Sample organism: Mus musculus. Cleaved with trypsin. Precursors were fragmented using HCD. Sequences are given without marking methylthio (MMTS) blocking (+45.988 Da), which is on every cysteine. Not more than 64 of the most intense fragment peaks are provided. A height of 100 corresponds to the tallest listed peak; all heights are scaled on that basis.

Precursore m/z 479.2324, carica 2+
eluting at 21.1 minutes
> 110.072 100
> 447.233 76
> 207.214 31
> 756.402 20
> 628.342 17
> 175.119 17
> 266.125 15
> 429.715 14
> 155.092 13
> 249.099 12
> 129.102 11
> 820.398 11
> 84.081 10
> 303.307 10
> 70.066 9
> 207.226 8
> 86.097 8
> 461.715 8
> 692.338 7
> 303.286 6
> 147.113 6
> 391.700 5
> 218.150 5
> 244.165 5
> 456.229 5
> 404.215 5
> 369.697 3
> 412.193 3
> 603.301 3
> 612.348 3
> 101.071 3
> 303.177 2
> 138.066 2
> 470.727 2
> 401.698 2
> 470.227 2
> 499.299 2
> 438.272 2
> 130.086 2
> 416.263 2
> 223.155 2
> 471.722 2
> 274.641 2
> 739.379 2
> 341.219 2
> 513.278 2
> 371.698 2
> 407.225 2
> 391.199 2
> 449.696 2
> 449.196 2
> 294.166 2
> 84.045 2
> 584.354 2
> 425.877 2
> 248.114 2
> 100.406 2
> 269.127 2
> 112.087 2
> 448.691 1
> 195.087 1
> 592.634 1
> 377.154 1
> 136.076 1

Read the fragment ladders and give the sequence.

Neutral precursor mass: 956.450 Da, from m/z 479.2324 at charge 2+.

y series, reading in from the C-terminus, initial value water plus a proton (19.018):
y1 175.119: +156.101 = R
y2 303.177: +128.058 = Q
y3 416.263: +113.086 = L/I
y5 692.338: +276.075 = perhaps E + M(+15.99) (order unknown)
y6 820.398: +128.060 = Q
From the final y ion to the whole peptide (MH+): 137.06 = H

Putting the steps together: HQ(276.075 Da)LQR. This is not a full sequence. L stands for leucine or isoleucine, which have the same mass.

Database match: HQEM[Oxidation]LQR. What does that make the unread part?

EM[Oxidation] accounts for the 276.075 gap (calc. 276.078).
The whole peptide comes to 956.450 Da, against 956.450 measured.

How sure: almost certain
Peak labels:
  84.05 E-H2O immonium
  86.10 L/I immonium
  101.07 Q immonium
  110.07 H immonium
  112.09 R-NH3 immonium
  175.12 y1
  248.11 b2-H2O
  249.10 b2-NH3
  266.13 b2
  303.18 y2
  377.15 b3-H2O
  401.70 y6-H2O^2
  416.26 y3
  447.23 parent-CH4SO^2
  470.23 parent-H2O^2
  470.73 parent-H2O^2 iso1
  499.30 y4-CH4SO
  628.34 y5-CH4SO
  692.34 y5
  756.40 y6-CH4SO
  820.40 y6